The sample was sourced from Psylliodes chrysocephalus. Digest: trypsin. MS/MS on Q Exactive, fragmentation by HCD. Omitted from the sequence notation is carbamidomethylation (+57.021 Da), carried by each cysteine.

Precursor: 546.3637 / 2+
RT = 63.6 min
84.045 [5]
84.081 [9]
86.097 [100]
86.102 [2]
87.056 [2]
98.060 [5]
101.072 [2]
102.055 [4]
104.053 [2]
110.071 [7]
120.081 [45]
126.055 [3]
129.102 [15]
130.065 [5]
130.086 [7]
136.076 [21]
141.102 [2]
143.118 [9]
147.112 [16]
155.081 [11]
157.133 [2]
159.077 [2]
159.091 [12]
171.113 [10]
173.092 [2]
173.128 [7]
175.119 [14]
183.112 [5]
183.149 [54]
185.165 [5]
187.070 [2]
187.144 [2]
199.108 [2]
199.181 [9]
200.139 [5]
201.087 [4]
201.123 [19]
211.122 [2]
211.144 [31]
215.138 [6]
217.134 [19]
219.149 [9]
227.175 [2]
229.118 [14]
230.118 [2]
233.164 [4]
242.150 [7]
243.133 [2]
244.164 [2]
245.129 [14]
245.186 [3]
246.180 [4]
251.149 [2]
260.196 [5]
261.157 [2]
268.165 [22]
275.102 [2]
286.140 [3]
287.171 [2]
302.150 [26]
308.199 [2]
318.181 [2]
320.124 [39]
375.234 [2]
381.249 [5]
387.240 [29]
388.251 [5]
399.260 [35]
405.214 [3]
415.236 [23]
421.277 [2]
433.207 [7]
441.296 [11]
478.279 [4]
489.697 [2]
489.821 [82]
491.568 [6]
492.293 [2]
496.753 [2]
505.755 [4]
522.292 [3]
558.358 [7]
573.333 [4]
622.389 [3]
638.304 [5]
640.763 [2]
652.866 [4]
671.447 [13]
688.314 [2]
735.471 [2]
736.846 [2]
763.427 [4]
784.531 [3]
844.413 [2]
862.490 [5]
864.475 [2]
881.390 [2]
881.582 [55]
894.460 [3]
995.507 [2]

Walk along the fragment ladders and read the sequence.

The precursor, m/z 546.3637 with charge state 2+, has neutral mass 1090.713 Da.

Starting from water plus a proton (19.018), the y series reads from the C-terminus:
y1 147.112: +128.094 = K
y2 260.196: +113.084 = L/I
y3 388.251: +128.055 = Q
y5 558.358: +170.107 = a gap, perhaps A + V, or G + L/I
y6 671.447: +113.089 = L/I
y7 784.531: +113.084 = L/I
y8 881.582: +97.051 = P
Step from the last y ion to MH+: 210.14 = a gap, perhaps L/I + P

b fragments, read from the N-terminus, starting with one proton (1.007):
b2 211.144: +210.137 = a gap, perhaps L/I + P
b3 308.199: +97.055 = P
b4 421.277: +113.078 = L/I

That gives <210.137>PLL<170.107>QLK; these steps do not settle the rest. Each L may be isoleucine.

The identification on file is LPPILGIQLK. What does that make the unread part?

LP accounts for the 210.137 gap (calc. 210.137).
GI accounts for the 170.107 gap (calc. 170.106).
The peptide's calculated mass is 1090.711 Da.

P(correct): 99%
Annotated peaks: 86.097: imm(L/I) | 489.821: y_9 2+ | 881.582: y_8 | 183.149: a_2 | 211.144: b_2 | 147.112: y_1 | 129.102: y_1-H2O | 671.447: y_6 | 441.296: y_8 2+ | 84.081: imm(K-NH3) | 130.086: y_1-NH3 | 558.358: y_5 | 388.251: y_3 | 260.196: y_2 | 84.045: imm(Q-NH3) | 381.249: internal PILG | 784.531: y_7 | 622.389: internal PILGIQ | 101.072: imm(Q) | 421.277: b_4 | 308.199: b_3